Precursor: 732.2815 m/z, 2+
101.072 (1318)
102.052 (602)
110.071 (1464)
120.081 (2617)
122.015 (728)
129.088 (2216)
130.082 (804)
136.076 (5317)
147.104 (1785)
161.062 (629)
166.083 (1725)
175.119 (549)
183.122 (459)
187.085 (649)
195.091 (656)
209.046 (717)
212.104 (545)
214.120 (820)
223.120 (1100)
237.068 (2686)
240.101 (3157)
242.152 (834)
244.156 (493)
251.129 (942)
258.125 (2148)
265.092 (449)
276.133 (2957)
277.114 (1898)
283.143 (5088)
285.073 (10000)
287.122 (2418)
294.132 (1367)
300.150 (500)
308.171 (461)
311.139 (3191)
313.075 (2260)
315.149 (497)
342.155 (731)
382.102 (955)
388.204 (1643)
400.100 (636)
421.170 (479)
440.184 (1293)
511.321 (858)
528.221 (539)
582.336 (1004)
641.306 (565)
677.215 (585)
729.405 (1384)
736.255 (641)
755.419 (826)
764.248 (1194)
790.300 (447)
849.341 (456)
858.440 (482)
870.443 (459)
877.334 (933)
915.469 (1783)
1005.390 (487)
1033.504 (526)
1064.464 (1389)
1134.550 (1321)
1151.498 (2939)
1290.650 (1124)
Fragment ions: 582.336: y5, 729.405: y6 +F, 858.440: y7 +E, 915.469: y8 +G, 1064.464: y9 +C(mmts), 1151.498: y10 +S, 400.100: b3 +C(mmts)YS, 285.073: a2, 308.171: GHI internal, 342.155: FGH internal, 101.072: imm. Q, 110.071: imm. H, 120.081: imm. F, 136.076: imm. Y
Top candidate: C(mmts)YSC(mmts)GEFGHIQK (very strong)
Elemental formula: C61H90N16O18S4
Theoretical neutral mass: 1462.5502 Da
Precursor mass error: -1.2 ppm
Explained intensity: 34%
Bond coverage: 6 of 11

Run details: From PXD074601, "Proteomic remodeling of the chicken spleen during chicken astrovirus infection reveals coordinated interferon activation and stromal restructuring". Sample origin: Gallus gallus. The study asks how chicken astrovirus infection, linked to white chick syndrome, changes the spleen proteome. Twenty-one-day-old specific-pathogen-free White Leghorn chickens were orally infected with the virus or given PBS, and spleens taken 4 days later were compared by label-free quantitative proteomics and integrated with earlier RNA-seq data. Cleavage enzyme: trypsin. Source instrument: Q Exactive.